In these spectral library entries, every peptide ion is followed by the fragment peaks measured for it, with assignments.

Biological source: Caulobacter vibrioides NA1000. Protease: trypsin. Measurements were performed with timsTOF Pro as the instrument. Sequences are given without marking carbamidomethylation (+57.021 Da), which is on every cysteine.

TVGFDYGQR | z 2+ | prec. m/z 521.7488
(982.460 364)
(980.461 481)
(941.450 261) (y8)
(932.486 158)
(912.386 294)
(862.451 242)
(851.391 227)
(842.409 546)
(842.375 10000) (y7)
(826.426 151)
(799.285 464)
(785.355 417) (y6)
(784.397 239)
(783.411 168)
(783.379 225)
(767.379 203)
(748.364 378)
(738.384 177)
(738.320 158)
(695.343 148)
(672.373 271)
(669.347 203)
(664.346 239)
(661.355 168)
(651.341 191)
(638.284 807) (y5)
(620.262 323)
(617.267 151)
(611.174 206)
(588.301 230)
(584.304 194)
(581.259 170)
(554.302 153)
(539.285 302)
(529.260 503)
(515.277 165)
(513.197 191)
(512.233 907)
(511.252 268)
(506.226 177) (y4-17)
(497.260 239)
(483.252 170)
(481.221 163)
(473.692 160)
(471.231 196) (y8^2)
(466.238 184)
(455.187 177)
(444.660 168)
(439.732 148)
(434.241 199)
(421.711 201)
(383.697 160)
(382.207 213)
(370.166 220)
(366.177 292)
(363.175 163)
(362.195 146)
(360.195 335) (y3)
(354.210 191)
(343.166 275) (y3-17)
(330.192 153)
(278.136 194)
(261.099 158)
(247.109 153)
Reliability: confident, 98%

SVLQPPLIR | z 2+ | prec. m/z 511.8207
(925.441 470)
(894.437 609)
(839.551 626)
(837.543 748)
(836.530 487) (y7)
(831.409 939)
(819.480 626)
(813.530 643)
(811.363 661)
(810.356 609)
(806.495 504)
(806.468 1617)
(805.218 574)
(779.456 626)
(768.386 661)
(760.383 522)
(743.462 539)
(735.362 713)
(732.240 626)
(728.414 800)
(724.458 922)
(723.857 591)
(723.444 435) (y6)
(709.372 887)
(707.354 852)
(705.355 800)
(701.373 765)
(688.429 539)
(685.259 487)
(683.389 1531)
(681.095 452)
(668.320 713)
(647.307 713)
(626.380 452)
(622.353 2573) (b6)
(620.315 817)
(620.229 817)
(616.323 1287)
(614.304 591)
(605.326 539) (b6-17)
(598.279 956)
(595.394 10000) (y5)
(579.371 1235)
(556.302 1044)
(536.324 852)
(519.259 800)
(498.337 2208) (y4)
(493.269 800)
(483.739 922)
(475.286 678)
(467.228 661)
(465.266 574)
(460.204 1113)
(459.236 1096)
(430.237 1113)
(421.282 539) (int PPLI)
(412.262 1009)
(399.144 905)
(361.150 765)
(355.199 1026)
(330.083 626)
(304.160 1009)
(255.172 731)
(242.151 800)
Reliability: confident, 99%

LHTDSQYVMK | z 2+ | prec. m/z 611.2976
(1222.594 10000)
(1203.579 9961)
(1075.489 560) (b9)
(980.403 392)
(971.451 3406) (y8)
(971.447 4180)
(955.446 560)
(953.453 886)
(953.427 914)
(944.441 1586) (b8)
(930.365 1204)
(901.364 457)
(888.456 513)
(873.426 476)
(870.401 2910) (y7)
(870.386 2742)
(845.374 1586) (b7)
(832.331 634)
(831.358 625)
(778.378 541)
(776.382 448)
(756.378 1315)
(755.444 494)
(726.326 746)
(682.352 429)
(682.316 2883) (b6)
(676.294 1157)
(666.303 410)
(621.337 429)
(602.292 4580) (p-18^2)
(597.245 560)
(593.781 1558)
(585.225 410)
(567.243 756)
(558.802 1082)
(558.204 504)
(554.754 5459) (y9^2)
(550.780 588)
(546.256 560)
(545.747 1100) (y9-18^2)
(531.240 1017)
(526.715 485)
(520.262 448)
(502.637 541)
(488.218 775)
(449.227 410)
(449.200 392)
(441.168 410)
(433.172 504)
(425.161 420)
(423.687 709)
(397.144 410)
(394.184 616)
(380.141 392)
(377.222 737) (y3)
(352.198 1885) (b3)
(334.181 448)
(278.157 513) (y2)
(278.149 1035)
(270.158 606)
(251.168 625)
(251.148 2705) (b2)
(234.119 569)
(222.095 504)
Reliability: confident, 99%